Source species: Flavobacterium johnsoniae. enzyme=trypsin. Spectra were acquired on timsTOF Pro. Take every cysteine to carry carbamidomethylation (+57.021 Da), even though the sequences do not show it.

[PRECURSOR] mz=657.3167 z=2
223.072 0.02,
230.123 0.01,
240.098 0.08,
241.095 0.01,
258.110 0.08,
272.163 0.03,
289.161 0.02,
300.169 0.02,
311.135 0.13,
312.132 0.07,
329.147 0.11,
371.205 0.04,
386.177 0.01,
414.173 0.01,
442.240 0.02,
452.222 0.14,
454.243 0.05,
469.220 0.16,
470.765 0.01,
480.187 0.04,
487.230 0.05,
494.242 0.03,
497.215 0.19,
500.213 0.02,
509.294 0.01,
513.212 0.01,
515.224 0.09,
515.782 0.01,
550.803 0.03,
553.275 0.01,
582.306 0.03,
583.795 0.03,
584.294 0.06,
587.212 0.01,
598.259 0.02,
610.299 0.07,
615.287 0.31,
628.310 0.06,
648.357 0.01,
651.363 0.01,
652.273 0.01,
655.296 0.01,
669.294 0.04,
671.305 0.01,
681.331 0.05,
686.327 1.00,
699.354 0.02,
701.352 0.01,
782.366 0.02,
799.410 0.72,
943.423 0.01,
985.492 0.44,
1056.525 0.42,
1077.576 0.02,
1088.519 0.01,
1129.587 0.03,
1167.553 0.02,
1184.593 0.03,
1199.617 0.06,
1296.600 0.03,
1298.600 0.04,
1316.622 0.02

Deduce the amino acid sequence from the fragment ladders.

The precursor sits at m/z 657.3167 with charge 2+, so the neutral mass is 1312.619 Da.

y ladder from the C-terminus, baseline water + proton = 19.018:
y2 289.161: +270.143 = maybe N + R; order not shown
y3 452.222: +163.061 = Y
y4 615.287: +163.065 = Y
y5 686.327: +71.040 = A
y6 799.410: +113.083 = L/I
y7 985.492: +186.082 = W
y8 1056.525: +71.033 = A
y9 1184.593: +128.068 = Q
Step from the last y ion to MH+: 129.03 = E

From the N-terminus, the b series, with one proton (1.007) as its origin:
b2 258.110: +257.103 = maybe A + W, or C(+57.02) + P, or E + Q; order not shown
b3 329.147: +71.037 = A
b4 515.224: +186.077 = W
b5 628.310: +113.086 = L/I
b6 699.354: +71.044 = A

From these steps alone: EQAWLAYY<gap 270.143>. Leu and Ile weigh the same, so both are written L.

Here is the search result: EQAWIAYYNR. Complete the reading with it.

NR accounts for the 270.143 gap (calc. 270.144).
Peptide mass: 1312.620 Da (calculated).

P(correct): 99%
Marked peaks:
240.098	b2-H2O
258.110	b2
289.161	y2
300.169	internal WI
311.135	b3-H2O
329.147	b3
452.222	y3
487.230	a4
497.215	b4-H2O
515.224	b4
584.294	y9-NH3^2
598.259	y4-NH3
610.299	b5-H2O
615.287	y4
628.310	b5
669.294	y5-NH3
681.331	b6-H2O
686.327	y5
699.354	b6
799.410	y6
985.492	y7
1056.525	y8
1167.553	y9-NH3
1184.593	y9